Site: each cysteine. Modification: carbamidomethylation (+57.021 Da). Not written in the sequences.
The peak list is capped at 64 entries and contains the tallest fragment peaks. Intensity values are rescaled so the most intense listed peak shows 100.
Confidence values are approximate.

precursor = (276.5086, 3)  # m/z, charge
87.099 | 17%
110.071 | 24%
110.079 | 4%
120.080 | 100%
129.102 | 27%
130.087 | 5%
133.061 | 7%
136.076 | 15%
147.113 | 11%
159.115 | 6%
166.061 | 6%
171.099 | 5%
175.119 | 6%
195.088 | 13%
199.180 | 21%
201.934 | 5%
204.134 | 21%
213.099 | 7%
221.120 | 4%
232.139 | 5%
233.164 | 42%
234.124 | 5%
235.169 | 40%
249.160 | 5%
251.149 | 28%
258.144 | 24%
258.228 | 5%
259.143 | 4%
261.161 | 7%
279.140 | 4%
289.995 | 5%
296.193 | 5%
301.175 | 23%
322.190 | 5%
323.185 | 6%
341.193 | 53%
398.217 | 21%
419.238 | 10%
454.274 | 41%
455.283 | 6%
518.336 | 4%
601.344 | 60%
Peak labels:
- 147.113: y1 +K
- 204.134: y2 +G
- 341.193: y3 +H
- 171.099: y3^2
- 454.274: y4 +L
- 601.344: y5 +F
- 301.175: y5^2
- 129.102: y1-H2O
- 130.087: y1-NH3
- 199.180: a2
- 195.088: HG internal
- 233.164: IF-CO internal
- 251.149: LH internal
- 261.161: IF internal
- 398.217: FLH internal
- 110.071: H immonium
- 120.080: F immonium
Assignment: IIFLHGK
Chance of being right: 99%
Chemical formula: C41H66N10O8
Calculated mass: 826.5065 Da
Precursor mass error: -3.1 ppm
Bond coverage: 5 of 6
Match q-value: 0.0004
Source protein: m7GpppX diphosphatase (Dcps, G3HFJ1)
Taxon: Cricetulus griseus
Neutral mass: 826.504 Da

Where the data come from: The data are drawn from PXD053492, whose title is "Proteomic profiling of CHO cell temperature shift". The sample derives from Cricetulus griseus. Cells were lysed in RIPA buffer with sonication, then digested with trypsin by semi-automated SP3. Peptides were separated by nano C18 reversed-phase LC with a 150 min gradient and analysed by Orbitrap DDA (top 20 HCD) in positive mode. The sample: strain: CHO-K1 (monoclonal antibody producing); material: cells; medium: SFM-II; treatment: temperature shift to 31 °C. Digestion was done with trypsin. The fragmentation method was HCD, and the measurements were made on Orbitrap Eclipse.